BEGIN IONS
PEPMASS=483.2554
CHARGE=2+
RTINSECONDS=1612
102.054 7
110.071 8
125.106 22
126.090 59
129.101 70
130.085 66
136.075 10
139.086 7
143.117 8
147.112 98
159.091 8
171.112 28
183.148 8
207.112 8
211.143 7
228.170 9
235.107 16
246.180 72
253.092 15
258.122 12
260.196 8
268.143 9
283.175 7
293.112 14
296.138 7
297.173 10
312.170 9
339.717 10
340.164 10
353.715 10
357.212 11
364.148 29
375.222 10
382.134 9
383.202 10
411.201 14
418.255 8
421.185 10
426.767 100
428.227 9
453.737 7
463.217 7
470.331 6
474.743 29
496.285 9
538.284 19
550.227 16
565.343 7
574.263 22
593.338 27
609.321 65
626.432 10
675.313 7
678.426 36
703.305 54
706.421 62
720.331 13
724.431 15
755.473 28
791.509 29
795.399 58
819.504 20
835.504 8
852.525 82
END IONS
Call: [Acetyl]-KWAYEVK
Estimated confidence: 90%
PTMs: acetylation on the N-terminus; Elemental formula: C47H68N10O12; Monoisotopic mass: 964.5018 Da; Bond coverage: 6 of 6; Protein: ornithine aminotransferase (Fjoh_4657, A5FAX1); Protein's organism: Flavobacterium johnsoniae; Precursor neutral mass: 964.496 Da; Stretches of unproven order: none
Interpreted peaks: y(1) (147.11); y(2) (246.18); y(1)-H2O (129.10); y(1)-NH3 (130.09); y(5) (609.32); y(6) (795.40); b(5)-NH3 (703.31); int AYE (364.15); parent-NH3(2+) (474.74); b(1) (171.11); b(4)-NH3 (574.26); y(4) (538.28); int WAYE (550.23); int AY (235.11); int YE (293.11); b(3)-NH3 (411.20); b(5) (720.33); int WA (258.12); y(3)-H2O (357.21); y(3) (375.22); b(2)-NH3 (340.16); imm(Y) (136.08); int WAY (421.19); y(2)-H2O (228.17); b(3) (428.23); int AY-CO (207.11); a(1) (143.12); imm(W) (159.09); int AYEV (463.22); imm(E) (102.05)

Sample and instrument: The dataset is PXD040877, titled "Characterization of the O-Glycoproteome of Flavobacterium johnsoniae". Origin (species): Flavobacterium johnsoniae UW101. Recorded for this sample: strain: UW101; material: soluble fraction; extract: SDS-PAGE gel bands, trypsin digest. The proteins underwent trypsin digestion. Acquisition was done on Orbitrap Fusion Lumos.